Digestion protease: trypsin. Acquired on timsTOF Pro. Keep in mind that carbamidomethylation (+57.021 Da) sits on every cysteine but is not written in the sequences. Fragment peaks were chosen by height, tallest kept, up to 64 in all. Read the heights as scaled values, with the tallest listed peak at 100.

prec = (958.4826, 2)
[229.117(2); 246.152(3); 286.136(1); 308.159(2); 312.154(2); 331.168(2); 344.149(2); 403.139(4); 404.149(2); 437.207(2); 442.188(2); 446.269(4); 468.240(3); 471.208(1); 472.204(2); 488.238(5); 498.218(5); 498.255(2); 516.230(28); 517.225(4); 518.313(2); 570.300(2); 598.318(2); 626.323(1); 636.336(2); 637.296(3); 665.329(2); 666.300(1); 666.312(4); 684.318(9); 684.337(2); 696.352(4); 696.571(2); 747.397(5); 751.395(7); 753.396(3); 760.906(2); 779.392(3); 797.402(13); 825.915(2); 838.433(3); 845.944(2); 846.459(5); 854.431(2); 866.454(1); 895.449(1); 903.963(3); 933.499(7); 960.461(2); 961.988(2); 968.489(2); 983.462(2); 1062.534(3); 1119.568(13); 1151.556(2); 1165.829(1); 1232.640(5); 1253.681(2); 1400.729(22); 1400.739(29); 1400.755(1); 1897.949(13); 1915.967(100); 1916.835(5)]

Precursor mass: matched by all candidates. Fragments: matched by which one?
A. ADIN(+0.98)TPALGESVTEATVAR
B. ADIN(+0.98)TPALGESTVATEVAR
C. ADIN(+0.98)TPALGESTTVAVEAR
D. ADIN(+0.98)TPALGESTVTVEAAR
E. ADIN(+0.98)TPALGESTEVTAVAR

Candidate A, ADIN(+0.98)TPALGESVTEATVAR. b and y ions with a match: 15 for A, 13 for B, 13 for C, 13 for D and 13 for E.

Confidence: highly likely
Explained peaks:
| m/z | ion |
|---|---|
| 1915.967 | precursor+ |
| 1400.739 | y14+ |
| 516.230 | b5+ |
| 1119.568 | y11+ |
| 797.402 | b8+ |
| 684.318 | b7+ |
| 933.499 | y9+ |
| 751.395 | y15++ |
| 498.218 | b5-H2O+ |
| 1232.640 | y12+ |
| 747.397 | y7+ |
| 488.238 | a5+ |
| 846.459 | y8+ |
| 666.312 | b7-H2O+ |
| 446.269 | y4+ |
| 246.152 | y2+ |
| 779.392 | b8-H2O+ |
| 1062.534 | y10+ |
| 854.431 | b9+ |
| 983.462 | b10+ |
| 1151.556 | b12-H2O+ |